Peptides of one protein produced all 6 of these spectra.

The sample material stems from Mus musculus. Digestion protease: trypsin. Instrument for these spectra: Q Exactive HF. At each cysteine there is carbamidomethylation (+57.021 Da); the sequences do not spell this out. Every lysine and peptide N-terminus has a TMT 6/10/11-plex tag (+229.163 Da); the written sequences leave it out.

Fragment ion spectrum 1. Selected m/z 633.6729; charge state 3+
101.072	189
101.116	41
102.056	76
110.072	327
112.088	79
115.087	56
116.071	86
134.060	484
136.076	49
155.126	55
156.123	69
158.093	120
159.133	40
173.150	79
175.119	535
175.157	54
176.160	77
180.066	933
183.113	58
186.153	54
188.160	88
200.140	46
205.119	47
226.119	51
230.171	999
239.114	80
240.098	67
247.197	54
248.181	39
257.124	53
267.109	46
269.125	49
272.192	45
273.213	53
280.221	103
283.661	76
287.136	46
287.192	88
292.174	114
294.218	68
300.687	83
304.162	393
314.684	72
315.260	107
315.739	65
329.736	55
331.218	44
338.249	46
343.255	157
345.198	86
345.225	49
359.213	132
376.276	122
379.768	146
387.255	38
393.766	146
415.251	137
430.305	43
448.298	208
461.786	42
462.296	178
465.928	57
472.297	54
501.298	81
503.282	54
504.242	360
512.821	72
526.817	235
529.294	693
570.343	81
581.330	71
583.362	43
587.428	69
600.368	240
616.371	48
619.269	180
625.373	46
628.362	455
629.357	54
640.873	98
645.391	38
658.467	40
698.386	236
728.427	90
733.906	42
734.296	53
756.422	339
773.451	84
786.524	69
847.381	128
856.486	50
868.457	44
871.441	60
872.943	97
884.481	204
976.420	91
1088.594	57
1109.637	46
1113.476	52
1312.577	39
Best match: KAQHELDDAEER [99%]
Assigned peaks: imm(Q) at 101.07; imm(E) at 102.06; imm(H) at 110.07; imm(R-NH3) at 112.09; y1-NH3 at 158.09; y1 at 175.12; tag ion at 230.17; y2-NH3 at 287.14; b1^2 at 294.22; y2 at 304.16; b2^2 at 329.74; b3^2 at 393.77; b4^2 at 462.30; y4 at 504.24; b5^2 at 526.82; b6^2 at 583.36; b1 at 587.43; y5 at 619.27; b7^2 at 640.87; b2 at 658.47; b8^2 at 698.39; b9^2 at 733.91; y6 at 734.30; b3 at 786.52; y7 at 847.38; y8 at 976.42; y9 at 1113.48; y11 at 1312.58

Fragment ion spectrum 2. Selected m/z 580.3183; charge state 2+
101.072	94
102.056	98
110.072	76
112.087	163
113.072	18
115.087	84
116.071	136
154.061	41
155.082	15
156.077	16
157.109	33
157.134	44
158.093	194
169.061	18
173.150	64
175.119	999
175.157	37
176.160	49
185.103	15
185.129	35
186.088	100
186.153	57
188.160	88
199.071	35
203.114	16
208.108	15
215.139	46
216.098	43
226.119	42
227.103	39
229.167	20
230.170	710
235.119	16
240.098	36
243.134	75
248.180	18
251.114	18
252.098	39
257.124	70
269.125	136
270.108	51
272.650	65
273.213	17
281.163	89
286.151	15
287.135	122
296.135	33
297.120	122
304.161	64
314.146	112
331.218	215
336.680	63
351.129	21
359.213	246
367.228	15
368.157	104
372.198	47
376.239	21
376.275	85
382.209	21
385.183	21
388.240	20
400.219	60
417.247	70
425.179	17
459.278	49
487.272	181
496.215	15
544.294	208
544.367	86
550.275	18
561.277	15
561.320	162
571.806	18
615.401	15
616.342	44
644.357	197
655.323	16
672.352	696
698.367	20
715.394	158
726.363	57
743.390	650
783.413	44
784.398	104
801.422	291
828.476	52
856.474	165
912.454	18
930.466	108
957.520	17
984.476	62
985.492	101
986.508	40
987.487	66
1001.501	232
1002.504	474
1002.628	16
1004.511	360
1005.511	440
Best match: EQGQALER [99%]
Assigned peaks: imm(Q) at 101.07; imm(E) at 102.06; imm(R-NH3) at 112.09; y1-H2O at 157.11; AL-CO internal at 157.13; y1-NH3 at 158.09; y1 at 175.12; AL internal at 185.13; QG internal at 186.09; LE-CO internal at 215.14; tag ion at 230.17; LE internal at 243.13; GQA internal at 257.12; y2-H2O at 286.15; y2-NH3 at 287.14; y2 at 304.16; QGQ internal at 314.15; a1 at 331.22; b1 at 359.21; QGQA internal at 385.18; y3-NH3 at 400.22; y3 at 417.25; a2 at 459.28; b2 at 487.27; b3 at 544.29; parent-NH3^2 at 571.81; y5 at 616.34; a4 at 644.36; b4-NH3 at 655.32; b4 at 672.35; a5 at 715.39; b5-NH3 at 726.36; b5 at 743.39; y7-H2O at 783.41; y7-NH3 at 784.40; y7 at 801.42; a6 at 828.48; b6 at 856.47

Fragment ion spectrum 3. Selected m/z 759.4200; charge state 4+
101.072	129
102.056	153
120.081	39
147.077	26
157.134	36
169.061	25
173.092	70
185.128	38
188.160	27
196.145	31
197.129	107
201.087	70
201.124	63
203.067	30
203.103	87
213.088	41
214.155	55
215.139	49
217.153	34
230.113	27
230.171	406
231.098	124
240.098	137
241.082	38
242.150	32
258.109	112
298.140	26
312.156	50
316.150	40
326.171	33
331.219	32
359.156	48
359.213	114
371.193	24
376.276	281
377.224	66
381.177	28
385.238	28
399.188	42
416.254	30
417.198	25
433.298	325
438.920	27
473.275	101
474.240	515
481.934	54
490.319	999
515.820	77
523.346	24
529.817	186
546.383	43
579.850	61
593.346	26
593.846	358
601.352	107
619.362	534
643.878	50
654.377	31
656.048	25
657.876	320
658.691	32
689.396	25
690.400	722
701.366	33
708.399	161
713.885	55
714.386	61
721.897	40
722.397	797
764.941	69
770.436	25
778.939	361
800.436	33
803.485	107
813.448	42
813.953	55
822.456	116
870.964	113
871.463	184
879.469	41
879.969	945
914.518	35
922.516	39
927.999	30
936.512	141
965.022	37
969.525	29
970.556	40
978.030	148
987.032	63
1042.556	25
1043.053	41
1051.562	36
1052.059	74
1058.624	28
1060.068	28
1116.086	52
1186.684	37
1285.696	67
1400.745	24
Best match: ENKNLQEEISDLTDQVSLSGK [95%]
Assigned peaks: imm(Q) at 101.07; imm(E) at 102.06; y2^2 at 217.15; tag ion at 230.17; ISD-H2O internal at 298.14; ISD internal at 316.15; a1 at 331.22; b1 at 359.21; LQE internal at 371.19; y1 at 376.28; SDLT internal at 417.20; y2 at 433.30; b7^2 at 657.88; b8-NH3^2 at 713.89; b8-NH3^2 iso1 at 714.39; b8^2 at 722.40; b9^2 at 778.94; b10-H2O^2 at 813.45; b10-H2O^2 iso1 at 813.95; b10^2 at 822.46; b11-H2O^2 at 870.96; b11-NH3^2 at 871.46; b11^2 at 879.97; b12-NH3^2 at 928.00; b12^2 at 936.51; b13-H2O^2 at 978.03; b13^2 at 987.03

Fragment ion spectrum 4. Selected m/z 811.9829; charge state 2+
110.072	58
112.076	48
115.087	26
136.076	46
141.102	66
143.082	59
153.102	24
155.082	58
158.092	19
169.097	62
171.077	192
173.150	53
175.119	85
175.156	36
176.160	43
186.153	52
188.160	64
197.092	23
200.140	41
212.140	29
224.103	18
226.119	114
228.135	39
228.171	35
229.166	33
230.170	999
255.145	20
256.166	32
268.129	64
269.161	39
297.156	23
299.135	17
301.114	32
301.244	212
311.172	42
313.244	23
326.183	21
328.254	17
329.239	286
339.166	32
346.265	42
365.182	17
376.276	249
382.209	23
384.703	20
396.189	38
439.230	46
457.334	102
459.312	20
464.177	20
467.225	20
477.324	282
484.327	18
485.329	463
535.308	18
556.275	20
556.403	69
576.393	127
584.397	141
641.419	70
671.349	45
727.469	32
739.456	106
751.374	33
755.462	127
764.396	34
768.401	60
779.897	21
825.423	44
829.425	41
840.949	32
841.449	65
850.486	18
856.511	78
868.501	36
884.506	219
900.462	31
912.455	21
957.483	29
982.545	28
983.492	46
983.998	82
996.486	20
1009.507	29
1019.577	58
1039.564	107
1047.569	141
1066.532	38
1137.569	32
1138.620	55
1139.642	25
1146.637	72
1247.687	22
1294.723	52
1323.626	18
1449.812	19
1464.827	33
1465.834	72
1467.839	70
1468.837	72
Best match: VRVGNEYVTK [90%]
Assigned peaks: imm(Y) at 136.08; tag ion at 230.17; GNE internal at 301.11; a1 at 301.24; b1 at 329.24; y1 at 376.28; a2 at 457.33; y2-H2O at 459.31; GNEY internal at 464.18; y2 at 477.32; b2 at 485.33; a3 at 556.40; y3 at 576.39; b3 at 584.40; b4 at 641.42; a5 at 727.47; y4 at 739.46; b5 at 755.46; y5-H2O at 850.49; a6 at 856.51; y5 at 868.50; b6 at 884.51; y6 at 982.55; a7 at 1019.58; y7 at 1039.56; b7 at 1047.57; y8 at 1138.62; b8 at 1146.64; b9 at 1247.69; y9 at 1294.72

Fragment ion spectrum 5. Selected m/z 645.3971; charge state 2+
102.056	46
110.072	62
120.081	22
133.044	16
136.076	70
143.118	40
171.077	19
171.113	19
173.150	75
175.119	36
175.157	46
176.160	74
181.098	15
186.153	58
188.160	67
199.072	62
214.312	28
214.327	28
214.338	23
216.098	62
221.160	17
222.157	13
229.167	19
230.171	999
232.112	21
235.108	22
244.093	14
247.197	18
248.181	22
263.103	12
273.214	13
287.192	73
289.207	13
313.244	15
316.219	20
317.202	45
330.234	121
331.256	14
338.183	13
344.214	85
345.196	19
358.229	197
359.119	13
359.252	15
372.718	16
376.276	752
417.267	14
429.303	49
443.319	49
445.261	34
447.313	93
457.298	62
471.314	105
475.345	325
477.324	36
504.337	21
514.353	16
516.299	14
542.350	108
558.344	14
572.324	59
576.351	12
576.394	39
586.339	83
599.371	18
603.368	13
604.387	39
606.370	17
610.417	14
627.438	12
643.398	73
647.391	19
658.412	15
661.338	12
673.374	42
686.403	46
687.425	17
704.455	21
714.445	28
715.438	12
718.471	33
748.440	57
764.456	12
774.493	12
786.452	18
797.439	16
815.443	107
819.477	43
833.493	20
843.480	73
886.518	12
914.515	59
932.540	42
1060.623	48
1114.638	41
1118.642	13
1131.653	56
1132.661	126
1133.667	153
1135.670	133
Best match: GALATAEAK [99%]
Assigned peaks: imm(E) at 102.06; tag ion at 230.17; b1 at 287.19; a2 at 330.23; b2 at 358.23; y1-NH3 at 359.25; y1 at 376.28; y2-H2O at 429.30; a3 at 443.32; y2 at 447.31; b3 at 471.31; a4 at 514.35; b4 at 542.35; y3-H2O at 558.34; y3 at 576.35; b5 at 643.40; y4 at 647.39; y5 at 748.44; y6 at 819.48; b7 at 843.48; a8 at 886.52; b8 at 914.52
Likely co-fragmented peptide: NLEQTVK, 2+, precursor 645.40. Ions: b2 at 457.30; y2 at 475.35; y3 at 576.39; b3 at 586.34; y4 at 704.46; b5 at 815.44; y5 at 833.49

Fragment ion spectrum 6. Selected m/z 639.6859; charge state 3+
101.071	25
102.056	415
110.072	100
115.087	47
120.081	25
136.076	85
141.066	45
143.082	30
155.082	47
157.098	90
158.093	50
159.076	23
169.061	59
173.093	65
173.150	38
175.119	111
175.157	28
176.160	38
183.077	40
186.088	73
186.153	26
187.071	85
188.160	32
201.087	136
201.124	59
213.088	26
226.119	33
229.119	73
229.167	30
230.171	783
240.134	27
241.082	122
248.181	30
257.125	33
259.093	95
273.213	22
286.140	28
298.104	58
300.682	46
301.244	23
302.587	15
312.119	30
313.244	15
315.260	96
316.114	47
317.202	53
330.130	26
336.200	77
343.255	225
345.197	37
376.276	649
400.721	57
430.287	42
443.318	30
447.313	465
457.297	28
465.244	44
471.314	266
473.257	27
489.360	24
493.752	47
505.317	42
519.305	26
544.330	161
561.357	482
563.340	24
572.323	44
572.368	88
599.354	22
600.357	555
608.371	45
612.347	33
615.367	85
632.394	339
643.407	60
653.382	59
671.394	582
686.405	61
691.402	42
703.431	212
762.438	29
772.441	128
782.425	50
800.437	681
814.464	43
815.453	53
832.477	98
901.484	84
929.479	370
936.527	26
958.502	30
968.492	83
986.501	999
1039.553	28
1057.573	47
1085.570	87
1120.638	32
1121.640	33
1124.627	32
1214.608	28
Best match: LQEAEEGVEAANAK [99%]
Assigned peaks: imm(Q) at 101.07; imm(E) at 102.06; AA-CO internal at 115.09; AA internal at 143.08; GV internal at 157.10; AN-CO internal at 158.09; EG-CO internal at 159.08; EG-H2O internal at 169.06; EA-CO internal at 173.09; EA-H2O internal at 183.08; AN internal at 186.09; EG internal at 187.07; EA internal at 201.09; VE-CO internal at 201.12; VE internal at 229.12; tag ion at 230.17; EE-H2O internal at 241.08; AAN internal at 257.13; EE internal at 259.09; EGV internal at 286.14; EEG-H2O internal at 298.10; EAE-H2O internal at 312.12; a1 at 315.26; EEG internal at 316.11; EAE internal at 330.13; b1 at 343.26; y1 at 376.28; y2-NH3 at 430.29; a2 at 443.32; y2 at 447.31; b2 at 471.31; y3-NH3 at 544.33; y3 at 561.36; b3 at 600.36; y4-NH3 at 615.37; y4 at 632.39; b4-H2O at 653.38; b4 at 671.39; y5-NH3 at 686.41; y5 at 703.43; a5 at 772.44; b5-H2O at 782.43; b5 at 800.44; y6-H2O at 814.46; y6-NH3 at 815.45; y6 at 832.48; a6 at 901.48; b6 at 929.48; a7 at 958.50; b7-H2O at 968.49; b7 at 986.50; a8 at 1057.57; b8 at 1085.57; b9 at 1214.61

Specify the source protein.
Myosin-7B (Myh7b, A2AQP0).